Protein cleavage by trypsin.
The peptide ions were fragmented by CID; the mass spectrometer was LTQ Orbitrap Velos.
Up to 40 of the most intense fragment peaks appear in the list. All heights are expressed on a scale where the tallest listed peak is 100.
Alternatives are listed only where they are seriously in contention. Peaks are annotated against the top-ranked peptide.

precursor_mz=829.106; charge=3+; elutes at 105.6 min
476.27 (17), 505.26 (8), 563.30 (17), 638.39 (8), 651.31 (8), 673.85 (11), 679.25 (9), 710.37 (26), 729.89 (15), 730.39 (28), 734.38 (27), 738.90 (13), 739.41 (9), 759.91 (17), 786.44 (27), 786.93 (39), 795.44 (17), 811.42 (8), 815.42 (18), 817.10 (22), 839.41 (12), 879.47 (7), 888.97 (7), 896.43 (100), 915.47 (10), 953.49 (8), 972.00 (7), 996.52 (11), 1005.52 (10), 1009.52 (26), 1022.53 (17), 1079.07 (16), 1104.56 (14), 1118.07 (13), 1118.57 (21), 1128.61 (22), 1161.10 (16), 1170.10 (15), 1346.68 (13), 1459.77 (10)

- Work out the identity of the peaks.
  y8 896.43, b14-NH3(2+) 786.93, b13-NH3(2+) 730.39, b14-H2O(2+) 786.44, y9 1009.52, y6 710.37, y20(2+) 1128.61, b14(2+) 795.44, y18(2+) 1022.53, y5 563.30, y4 476.27, y19(2+) 1079.07, b21-H2O(2+) 1161.10, b21(2+) 1170.10, b13-H2O(2+) 729.89, b20-H2O(2+) 1104.56, b12-NH3 1346.68, b13(2+) 738.90, y7 839.41, b12-NH3(2+) 673.85, b18-H2O(2+) 996.52, y16(2+) 915.47, b13-NH3 1459.77, b18(2+) 1005.52, b17-NH3(2+) 953.49, b6-H2O 638.39, y9(2+) 505.26, y17(2+) 972.00, b16-H2O(2+) 879.47

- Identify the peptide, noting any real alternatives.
  QTVITLTSFDKELLGQ(deam)FSSEIK, very strong

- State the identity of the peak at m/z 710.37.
  That peak, m/z 710.37, is y6: the last 6 residues (FSSEIK), charge 1+.

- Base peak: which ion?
  The ion y8 accounts for m/z 896.43: the last 8 residues (GQFSSEIK), charge 1+.